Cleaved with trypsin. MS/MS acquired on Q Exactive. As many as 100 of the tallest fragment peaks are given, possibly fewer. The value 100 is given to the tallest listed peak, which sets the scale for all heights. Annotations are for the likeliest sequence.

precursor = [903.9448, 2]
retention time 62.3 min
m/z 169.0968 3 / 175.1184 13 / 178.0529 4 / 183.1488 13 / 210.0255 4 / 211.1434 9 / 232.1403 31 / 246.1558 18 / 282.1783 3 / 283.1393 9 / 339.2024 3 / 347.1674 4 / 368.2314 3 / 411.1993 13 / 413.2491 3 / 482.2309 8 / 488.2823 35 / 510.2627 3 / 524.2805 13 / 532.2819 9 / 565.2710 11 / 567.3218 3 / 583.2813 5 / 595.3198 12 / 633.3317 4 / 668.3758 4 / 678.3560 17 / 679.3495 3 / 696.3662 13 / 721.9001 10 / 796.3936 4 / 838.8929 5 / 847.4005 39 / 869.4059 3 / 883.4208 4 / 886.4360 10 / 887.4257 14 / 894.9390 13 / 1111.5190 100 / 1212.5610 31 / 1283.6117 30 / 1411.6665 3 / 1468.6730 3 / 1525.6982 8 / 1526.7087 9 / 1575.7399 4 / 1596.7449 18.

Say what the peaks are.
y1 +R at 175.1184 | y2 +G at 232.1403 | y3 +D at 347.1674 | y5 +GK at 532.2819 | y6 +T at 633.3317 | y7 +Y at 796.3936 | y8 +S at 883.4208 | y10 +PM at 1111.5190 | y11 +T at 1212.5610 | y12 +A at 1283.6117 | y13 +Q at 1411.6665 | y14 +G at 1468.6730 | y15 +G at 1525.6982 | y16 +A at 1596.7449 | y17++ +P at 847.4005 | b2 +LP at 211.1434 | b3 +A at 282.1783 | b4 +G at 339.2024 | b6 +GQ at 524.2805 | b7 +A at 595.3198 | b8 +T at 696.3662 | b16 at 1575.7399 | y17-NH3++ at 838.8929 | b8-H2O at 678.3560 | a2 at 183.1488 | a7 at 567.3218 | a8 at 668.3758 | parent-H2O++ at 894.9390 | PA internal at 169.0968 | PAGG internal at 283.1393 | PAGGQ internal at 411.1993 | y15 isotope at 1526.7087

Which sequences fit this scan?
1) LPAGGQATPMSYTGKDGR: 99%

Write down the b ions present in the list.
b2, b3, b4, b6, b7, b8 and b16.

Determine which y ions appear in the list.
y1, y2, y3, y5, y6, y7, y8, y10, y11, y12, y13, y14, y15, y16 and y17.

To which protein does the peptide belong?
Glucose dehydrogenase (gcd, Q9I1I5), residues 757 to 774.

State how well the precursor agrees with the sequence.
Calculated m/z 903.9438 implies an error of +1.1 ppm.